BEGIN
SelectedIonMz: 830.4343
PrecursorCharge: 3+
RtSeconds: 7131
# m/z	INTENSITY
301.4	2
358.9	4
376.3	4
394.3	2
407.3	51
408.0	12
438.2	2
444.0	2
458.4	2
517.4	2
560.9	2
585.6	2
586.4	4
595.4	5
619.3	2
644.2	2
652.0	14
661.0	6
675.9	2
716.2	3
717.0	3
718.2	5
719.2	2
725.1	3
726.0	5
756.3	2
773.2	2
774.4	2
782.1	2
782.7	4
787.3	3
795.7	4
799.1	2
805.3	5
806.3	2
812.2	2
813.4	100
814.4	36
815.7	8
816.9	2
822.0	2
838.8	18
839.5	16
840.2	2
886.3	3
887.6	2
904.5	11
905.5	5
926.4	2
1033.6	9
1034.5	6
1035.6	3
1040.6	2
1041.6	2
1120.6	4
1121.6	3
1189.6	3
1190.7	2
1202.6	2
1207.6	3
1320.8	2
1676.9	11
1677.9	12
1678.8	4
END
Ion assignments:
  376.3 y(1)
  619.3 y(3)
  358.9 y(4)++
  813.4 y(5)
  407.3 y(5)++
  1040.6 y(7)
  458.4 b(2)
  718.2 b(4)
  805.3 b(5)
  904.5 b(6)
  1033.6 b(7)
  1120.6 b(8)
  1207.6 b(9)
  1320.8 b(10)
  661.0 b(10)++
  782.7 b(12)++
  1676.9 b(13)
  838.8 b(13)++
  787.3 b(5)-H2O
  1189.6 b(9)-H2O
  595.4 b(9)-H2O++
  652.0 b(10)-H2O++
  719.2 b(4) M+1
  806.3 b(5) M+1
  814.4 y(5) M+1
  905.5 b(6) M+1
  1034.5 b(7) M+1
  1041.6 y(7) M+1
  1121.6 b(8) M+1
  1190.7 b(9)-H2O M+1
  1677.9 b(13) M+1
Call: (tmt)-VEMESVESSLENLPPQDK(tmt)
Confidence in the match: confident
Precursor error: +1.5 ppm
Bonds covered: 14 of 17
Source protein: Beta-alanine synthase (PAPYR_7641, A0ABQ8UCJ0)
Species: Paratrimastix pyriformis
Order taken from the database: V1-E2, M3-E4, Q16-D17

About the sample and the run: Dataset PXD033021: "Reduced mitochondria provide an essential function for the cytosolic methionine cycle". This sample is of Paratrimastix pyriformis origin. Sample conditions: material: cells; tmt channels: differential centrifugation subcellular fractions (LOPIT). Proteins were cut into peptides with trypsin. Fragmentation: CID; instrument: Orbitrap Fusion. MS2 resolution: low (0.5 m/z tolerance).